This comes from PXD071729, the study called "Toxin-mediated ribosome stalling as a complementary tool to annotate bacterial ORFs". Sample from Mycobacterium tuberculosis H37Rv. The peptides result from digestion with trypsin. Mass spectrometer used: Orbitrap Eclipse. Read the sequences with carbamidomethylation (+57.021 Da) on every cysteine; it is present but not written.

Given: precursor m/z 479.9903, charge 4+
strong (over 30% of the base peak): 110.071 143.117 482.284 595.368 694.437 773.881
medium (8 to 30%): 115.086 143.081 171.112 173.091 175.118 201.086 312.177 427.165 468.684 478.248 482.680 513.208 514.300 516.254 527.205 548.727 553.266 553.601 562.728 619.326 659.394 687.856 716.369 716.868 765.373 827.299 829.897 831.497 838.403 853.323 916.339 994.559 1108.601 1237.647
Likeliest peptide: VAAEN(deam)GHENYHVLGLHR [0.98]
Modified residues: deamidation on N5 | Elemental formula: C83H125N27O26 | Calculated monoisotopic mass: 1915.9289 Da | Precursor mass error: +1.7 ppm | Cleavages seen: 14 of 16 | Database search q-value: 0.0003
Peak identities: [(175.118, "y1"), (312.177, "y2"), (482.284, "y4"), (595.368, "y5"), (694.437, "y6"), (831.497, "y7"), (994.559, "y8"), (1108.601, "y9"), (1237.647, "y10"), (619.326, "y10 2+"), (687.856, "y11 2+"), (716.369, "y12 2+"), (773.881, "y13 2+"), (516.254, "y13 3+"), (838.403, "y14 2+"), (171.112, "b2"), (765.373, "y13-NH3 2+"), (143.117, "a2"), (115.086, "internal-AA-CO"), (143.081, "internal-AA"), (173.091, "internal-AE-CO"), (201.086, "internal-AE"), (110.071, "imm. H"), (716.868, "y12 2+ 13C")]